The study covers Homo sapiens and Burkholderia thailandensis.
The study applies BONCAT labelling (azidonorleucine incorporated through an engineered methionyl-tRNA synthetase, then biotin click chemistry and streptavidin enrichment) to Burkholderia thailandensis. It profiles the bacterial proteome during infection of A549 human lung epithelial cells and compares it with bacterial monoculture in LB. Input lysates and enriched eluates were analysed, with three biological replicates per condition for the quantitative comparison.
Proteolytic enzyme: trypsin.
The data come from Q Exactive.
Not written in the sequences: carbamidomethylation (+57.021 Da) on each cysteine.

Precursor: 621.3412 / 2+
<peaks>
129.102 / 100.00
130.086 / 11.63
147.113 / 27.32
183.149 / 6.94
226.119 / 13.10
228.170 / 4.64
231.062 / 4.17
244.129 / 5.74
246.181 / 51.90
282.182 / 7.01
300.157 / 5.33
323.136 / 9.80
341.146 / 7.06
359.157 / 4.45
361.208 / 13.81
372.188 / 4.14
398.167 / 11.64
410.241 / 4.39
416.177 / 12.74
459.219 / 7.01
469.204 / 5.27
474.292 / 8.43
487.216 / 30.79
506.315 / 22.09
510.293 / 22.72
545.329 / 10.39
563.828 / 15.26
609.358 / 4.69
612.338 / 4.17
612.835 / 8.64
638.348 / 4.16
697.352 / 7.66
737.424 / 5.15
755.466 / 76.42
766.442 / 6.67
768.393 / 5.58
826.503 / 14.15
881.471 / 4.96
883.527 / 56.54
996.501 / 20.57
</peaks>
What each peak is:
y1+ +K: 147.113
y2+ +V: 246.181
y3+ +D: 361.208
y4+ +L: 474.292
y5+ +A: 545.329
y7+ +PI: 755.466
y8+ +A: 826.503
y9+ +G: 883.527
y10++ +K: 506.315
y11++ +D: 563.828
b2+ +DD: 231.062
b3+ +K: 359.157
b4+ +G: 416.177
b5+ +A: 487.216
b7+ +PI: 697.352
b8+ +A: 768.393
b9+ +L: 881.471
b10+ +D: 996.501
y1-H2O+: 129.102
y1-NH3+: 130.086
y2-H2O+: 228.170
b3-H2O+: 341.146
b4-H2O+: 398.167
b5-H2O+: 469.204
a5+: 459.219
prec-H2O++: 612.338
int(GAP): 226.119
int(DK): 244.129
int(API): 282.182
int(ALD): 300.157
int(DKGA): 372.188
int(PIALD): 510.293
int(PIALDV): 609.358
Peptide: DDKGAPIALDVK
Estimated confidence: almost certain
Modifications: none
Calculated mass: 1240.6663 Da
Cleavages seen: 10 of 11
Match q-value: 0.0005
Residues whose order the peaks leave open: P6-I7